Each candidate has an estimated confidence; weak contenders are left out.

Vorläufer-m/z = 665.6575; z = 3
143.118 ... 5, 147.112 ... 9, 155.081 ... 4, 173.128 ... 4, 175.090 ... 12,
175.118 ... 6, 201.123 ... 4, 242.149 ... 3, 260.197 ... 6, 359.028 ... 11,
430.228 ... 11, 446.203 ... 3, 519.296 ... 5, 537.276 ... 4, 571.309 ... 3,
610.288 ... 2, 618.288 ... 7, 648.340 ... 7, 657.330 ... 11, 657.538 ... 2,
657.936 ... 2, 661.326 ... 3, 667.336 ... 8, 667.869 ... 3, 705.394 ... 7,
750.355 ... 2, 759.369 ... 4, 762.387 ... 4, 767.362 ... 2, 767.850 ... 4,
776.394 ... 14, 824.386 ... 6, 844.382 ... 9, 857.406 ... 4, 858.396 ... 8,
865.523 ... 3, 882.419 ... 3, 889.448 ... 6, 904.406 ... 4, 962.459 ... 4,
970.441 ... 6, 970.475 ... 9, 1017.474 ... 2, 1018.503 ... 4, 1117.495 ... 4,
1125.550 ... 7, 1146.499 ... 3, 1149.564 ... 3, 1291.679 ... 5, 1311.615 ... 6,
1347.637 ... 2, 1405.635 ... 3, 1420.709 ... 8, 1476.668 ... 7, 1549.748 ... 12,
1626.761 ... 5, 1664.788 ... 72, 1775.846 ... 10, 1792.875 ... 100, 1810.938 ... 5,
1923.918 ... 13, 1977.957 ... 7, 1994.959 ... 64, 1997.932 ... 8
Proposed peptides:
1. AMKDEEK[+14.0157]MELQEMQLK [45%]
2. AMKDEEK[+14.0157]MEIQEMQLK [45%]
3. another sequence or form [10%]
I/L variants: identical fragment masses.
Labelled peaks (best match): 147.112 (y1) | 260.197 (y2) | 519.296 (y4) | 648.340 (y5) | 776.394 (y6) | 1149.564 (y9) | 1291.679 (y10) | 1420.709 (y11) | 1549.748 (y12) | 1664.788 (y13) | 1792.875 (y14) | 1923.918 (y15) | 962.459 (y15++) | 446.203 (b4) | 610.288 (b10++) | 1347.637 (b11) | 1476.668 (b12) | 759.369 (y6-NH3) | 824.386 (y13-NH3++) | 1775.846 (y14-NH3) | 175.090 (a2) | 1994.959 (p) | 242.149 (int LQ)

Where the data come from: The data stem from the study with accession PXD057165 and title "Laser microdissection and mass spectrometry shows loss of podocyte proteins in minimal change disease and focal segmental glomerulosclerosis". The sample derives from Homo sapiens. Observational proteomic study comparing podocyte proteins in laser-microdissected glomeruli from kidney biopsies of adults with minimal change disease and primary focal segmental glomerulosclerosis against membranous nephropathy (proteinuric control) and time-zero kidney transplant biopsies (nonproteinuric control). Each case was processed and analysed separately by label-free LC-MS/MS. Sample details: material: kidney glomeruli (laser-microdissected, FFPE biopsy); clinical group: membranous nephropathy. Proteins were cut into peptides with trypsin. Acquisition instrument: Q Exactive.